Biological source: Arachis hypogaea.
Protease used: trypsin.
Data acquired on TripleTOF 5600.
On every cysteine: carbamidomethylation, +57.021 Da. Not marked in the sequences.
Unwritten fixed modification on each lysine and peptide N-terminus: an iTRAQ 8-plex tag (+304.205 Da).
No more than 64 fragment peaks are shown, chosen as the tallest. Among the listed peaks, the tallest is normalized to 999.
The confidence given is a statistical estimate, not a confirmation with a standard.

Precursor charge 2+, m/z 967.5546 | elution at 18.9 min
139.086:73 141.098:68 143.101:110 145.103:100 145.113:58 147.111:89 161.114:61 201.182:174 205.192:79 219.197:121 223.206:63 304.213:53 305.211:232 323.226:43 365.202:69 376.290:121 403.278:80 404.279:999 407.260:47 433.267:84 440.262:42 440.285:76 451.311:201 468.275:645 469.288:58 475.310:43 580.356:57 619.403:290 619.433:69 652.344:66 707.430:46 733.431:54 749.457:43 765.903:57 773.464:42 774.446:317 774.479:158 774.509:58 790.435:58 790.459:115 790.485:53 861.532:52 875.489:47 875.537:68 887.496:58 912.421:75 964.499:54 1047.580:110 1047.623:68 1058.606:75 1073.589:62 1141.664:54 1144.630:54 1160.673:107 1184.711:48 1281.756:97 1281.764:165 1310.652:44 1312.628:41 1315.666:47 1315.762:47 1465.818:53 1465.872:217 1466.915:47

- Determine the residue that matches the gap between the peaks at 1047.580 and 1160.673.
  The interval measures 113.093 and matches leucine or isoleucine (L/I), residue mass 113.084.

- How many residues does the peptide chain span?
  The peptide is 13 residues long.

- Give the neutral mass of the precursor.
  With 1.00728 as the proton mass, (m/z − 1.00728) × 2 = 1933.095 Da.

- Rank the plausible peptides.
  VPSGEIWAGNPAK
Confidence: confident
Other candidates: -

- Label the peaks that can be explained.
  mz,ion
404.279,b1
619.403,y3
305.211,whole tag
451.311,y1
376.290,a1
1047.580,y7
1160.673,y8
1073.589,b7
887.496,b6
765.903,y12^2+
1144.630,b8
790.485,y5
1315.666,b10

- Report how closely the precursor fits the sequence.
  The deviation from the calculated m/z of 967.5514 is +3.3 ppm.